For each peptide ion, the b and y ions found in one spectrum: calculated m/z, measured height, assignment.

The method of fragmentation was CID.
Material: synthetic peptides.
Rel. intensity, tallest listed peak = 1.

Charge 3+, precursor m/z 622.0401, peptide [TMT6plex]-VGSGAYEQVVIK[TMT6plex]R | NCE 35
> m/z 175.1190, Int. 0.01 y1
> m/z 266.6920, Int. 0.01 y2++
> m/z 323.2341, Int. 0.02 y3++
> m/z 329.2386, Int. 0.11 b1
> m/z 372.7683, Int. 0.04 y4++
> m/z 386.2601, Int. 0.09 b2
> m/z 422.3025, Int. 0.04 y5++
> m/z 473.2921, Int. 0.05 b3
> m/z 486.3318, Int. 0.58 y6++
> m/z 530.3136, Int. 0.07 b4
> m/z 532.3768, Int. 0.05 y2
> m/z 550.8531, Int. 0.05 y7++
> m/z 601.3507, Int. 0.39 b5
> m/z 632.3848, Int. 0.03 y8++
> m/z 645.4609, Int. 0.08 y3
> m/z 667.9033, Int. 0.03 y9++
> m/z 696.4141, Int. 0.14 y10++
> m/z 739.9301, Int. 0.14 y11++
> m/z 744.5293, Int. 0.16 y4
> m/z 764.4140, Int. 0.25 b6
> m/z 768.4408, Int. 1.00 y12++
> m/z 843.5977, Int. 0.09 y5
> m/z 845.5006, Int. 0.57 b12++
> m/z 893.4566, Int. 0.32 b7
> m/z 971.6563, Int. 0.05 y6
> m/z 1021.5152, Int. 0.15 b8
> m/z 1100.6989, Int. 0.03 y7
> m/z 1120.5836, Int. 0.05 b9
> m/z 1219.6520, Int. 0.03 b10
> m/z 1263.7622, Int. 0.02 y8
> m/z 1332.7361, Int. 0.02 b11
> m/z 1334.7993, Int. 0.01 y9
> m/z 1478.8528, Int. 0.01 y11
> m/z 1535.8743, Int. 0.01 y12

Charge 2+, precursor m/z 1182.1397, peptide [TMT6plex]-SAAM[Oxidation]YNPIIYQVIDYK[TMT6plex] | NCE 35
> m/z 376.2757, Int. 0.08 y1
> m/z 388.2393, Int. 0.08 b2
> m/z 459.2765, Int. 0.15 b3
> m/z 539.3391, Int. 1.00 y2
> m/z 606.3119, Int. 0.08 b4
> m/z 654.3660, Int. 0.31 y3
> m/z 767.4501, Int. 0.23 y4
> m/z 769.3752, Int. 0.15 b5
> m/z 866.5185, Int. 0.31 y5
> m/z 883.4181, Int. 0.62 b6
> m/z 994.5771, Int. 0.23 y6
> m/z 1093.5549, Int. 0.31 b8
> m/z 1157.6404, Int. 0.69 y7
> m/z 1206.6390, Int. 0.31 b9
> m/z 1270.7245, Int. 0.38 y8
> m/z 1369.7024, Int. 0.15 b10
> m/z 1480.8613, Int. 0.92 y10
> m/z 1497.7609, Int. 0.15 b11
> m/z 1594.9042, Int. 0.31 y11
> m/z 1596.8293, Int. 0.15 b12
> m/z 1709.9135, Int. 0.08 b13
> m/z 1757.9675, Int. 0.15 y12
> m/z 1824.9403, Int. 0.23 b14

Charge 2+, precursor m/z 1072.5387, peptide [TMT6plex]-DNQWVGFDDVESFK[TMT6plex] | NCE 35
> m/z 345.1971, Int. 0.10 b1
> m/z 376.2757, Int. 0.11 y1
> m/z 459.2401, Int. 0.10 b2
> m/z 523.3442, Int. 0.14 y2
> m/z 587.2986, Int. 0.30 b3
> m/z 610.3762, Int. 0.33 y3
> m/z 739.4188, Int. 0.18 y4
> m/z 773.3780, Int. 0.54 b4
> m/z 838.4872, Int. 0.64 y5
> m/z 843.4222, Int. 0.02 y12++
> m/z 872.4464, Int. 0.67 b5
> m/z 929.4678, Int. 0.18 b6
> m/z 953.5141, Int. 0.72 y6
> m/z 1076.5363, Int. 0.04 b7
> m/z 1191.5632, Int. 0.53 b8
> m/z 1215.6095, Int. 0.12 y8
> m/z 1272.6310, Int. 1.00 y9
> m/z 1306.5901, Int. 0.59 b9
> m/z 1371.6993, Int. 0.35 y10
> m/z 1405.6586, Int. 0.13 b10
> m/z 1534.7012, Int. 0.24 b11
> m/z 1557.7787, Int. 0.22 y11
> m/z 1621.7332, Int. 0.05 b12
> m/z 1685.8373, Int. 0.02 y12
> m/z 1768.8016, Int. 0.06 b13
> m/z 1799.8801, Int. 0.15 y13

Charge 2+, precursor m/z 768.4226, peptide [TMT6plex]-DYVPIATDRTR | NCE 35
> m/z 276.1666, Int. 0.07 y2
> m/z 345.1971, Int. 0.24 b1
> m/z 432.2677, Int. 0.35 y3
> m/z 465.2618, Int. 0.08 y8++
> m/z 508.2605, Int. 0.20 b2
> m/z 547.2947, Int. 0.01 y4
> m/z 596.3276, Int. 1.00 y10++
> m/z 607.3289, Int. 0.48 b3
> m/z 630.8429, Int. 0.05 b9++
> m/z 648.3423, Int. 0.02 y5
> m/z 681.3668, Int. 0.34 b10++
> m/z 704.3817, Int. 0.36 b4
> m/z 719.3795, Int. 0.03 y6
> m/z 817.4657, Int. 0.06 b5
> m/z 888.5028, Int. 0.04 b6
> m/z 929.5163, Int. 0.18 y8
> m/z 989.5505, Int. 0.02 b7
> m/z 1028.5847, Int. 0.02 y9
> m/z 1104.5775, Int. 0.54 b8
> m/z 1191.6481, Int. 0.15 y10
> m/z 1260.6786, Int. 0.03 b9
> m/z 1361.7262, Int. 0.06 b10

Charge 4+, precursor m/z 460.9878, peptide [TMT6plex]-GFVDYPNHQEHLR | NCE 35
> m/z 175.1190, Int. 0.01 y1
> m/z 287.1917, Int. 0.01 b1
> m/z 344.1774, Int. 0.17 y8+++
> m/z 398.5319, Int. 1.00 y9+++
> m/z 410.2146, Int. 0.03 y6++
> m/z 425.2619, Int. 0.02 y3
> m/z 434.2601, Int. 0.09 b2
> m/z 436.8742, Int. 0.03 y10+++
> m/z 467.2361, Int. 0.04 y7++
> m/z 515.7625, Int. 0.30 y8++
> m/z 518.5826, Int. 0.02 b11+++
> m/z 518.9198, Int. 0.02 y12+++
> m/z 533.3285, Int. 0.13 b3
> m/z 554.3045, Int. 0.02 y4
> m/z 556.2773, Int. 0.02 b12+++
> m/z 597.2941, Int. 0.12 y9++
> m/z 648.3555, Int. 0.36 b4
> m/z 654.8076, Int. 0.16 y10++
> m/z 682.3631, Int. 0.02 y5
> m/z 811.4188, Int. 0.03 b5

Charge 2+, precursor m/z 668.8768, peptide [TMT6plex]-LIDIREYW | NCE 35
> m/z 205.0972, Int. 0.01 y1
> m/z 343.2543, Int. 0.05 b1
> m/z 368.1605, Int. 0.01 y2
> m/z 420.7789, Int. 0.03 b5++
> m/z 456.3383, Int. 0.04 b2
> m/z 485.3002, Int. 0.05 b6++
> m/z 566.8318, Int. 0.12 b7++
> m/z 571.3653, Int. 1.00 b3
> m/z 653.3042, Int. 0.03 y4
> m/z 684.4493, Int. 0.02 b4
> m/z 766.3882, Int. 0.94 y5
> m/z 881.4152, Int. 0.02 y6
> m/z 994.4993, Int. 0.04 y7
> m/z 1132.6564, Int. 0.02 b7

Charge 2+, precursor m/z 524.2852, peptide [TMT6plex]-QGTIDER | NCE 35
> m/z 175.1190, Int. 0.07 y1
> m/z 304.1616, Int. 0.68 y2
> m/z 358.2288, Int. 0.02 b1
> m/z 415.2502, Int. 0.01 b2
> m/z 629.3820, Int. 0.03 b4
> m/z 690.3417, Int. 0.02 y6
> m/z 744.4089, Int. 1.00 b5
> m/z 873.4515, Int. 0.05 b6

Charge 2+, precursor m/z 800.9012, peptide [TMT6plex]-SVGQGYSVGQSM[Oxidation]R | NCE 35
> m/z 317.2022, Int. 0.49 b1
> m/z 322.1544, Int. 0.03 y2
> m/z 409.1864, Int. 0.12 y3
> m/z 416.2707, Int. 0.75 b2
> m/z 472.2187, Int. 0.03 y8++
> m/z 473.2921, Int. 0.39 b3
> m/z 537.2449, Int. 0.04 y4
> m/z 564.7587, Int. 0.02 y10++
> m/z 593.2695, Int. 0.03 y11++
> m/z 594.2664, Int. 0.50 y5
> m/z 601.3507, Int. 0.76 b4
> m/z 658.3721, Int. 0.51 b5
> m/z 693.3348, Int. 0.23 y6
> m/z 780.3669, Int. 0.65 y7
> m/z 821.4355, Int. 0.74 b6
> m/z 908.4675, Int. 0.61 b7
> m/z 943.4302, Int. 0.18 y8
> m/z 1000.4517, Int. 0.49 y9
> m/z 1007.5359, Int. 1.00 b8
> m/z 1064.5574, Int. 0.45 b9
> m/z 1128.5103, Int. 0.23 y10
> m/z 1185.5317, Int. 0.75 y11
> m/z 1192.6160, Int. 0.61 b10
> m/z 1279.6479, Int. 0.27 b11
> m/z 1284.6001, Int. 0.45 y12
> m/z 1426.6833, Int. 0.18 b12

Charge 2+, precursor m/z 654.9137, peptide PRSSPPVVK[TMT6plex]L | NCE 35
> m/z 254.1611, Int. 0.18 b2
> m/z 263.1426, Int. 0.03 b5++
> m/z 311.6690, Int. 0.06 b6++
> m/z 341.1932, Int. 0.06 b3
> m/z 392.7783, Int. 0.06 y5++
> m/z 410.7374, Int. 0.06 b8++
> m/z 428.2252, Int. 0.13 b4
> m/z 441.3047, Int. 0.26 y6++
> m/z 484.8207, Int. 0.02 y7++
> m/z 489.3598, Int. 0.33 y2
> m/z 525.2780, Int. 0.06 b5
> m/z 528.3367, Int. 0.08 y8++
> m/z 588.4282, Int. 0.23 y3
> m/z 589.3664, Int. 1.00 b9++
> m/z 606.3873, Int. 0.15 y9++
> m/z 622.3307, Int. 0.22 b6
> m/z 687.4966, Int. 0.04 y4
> m/z 721.3992, Int. 0.07 b7
> m/z 784.5494, Int. 0.16 y5
> m/z 820.4676, Int. 0.13 b8
> m/z 881.6022, Int. 0.61 y6
> m/z 968.6342, Int. 0.18 y7
> m/z 1055.6663, Int. 0.55 y8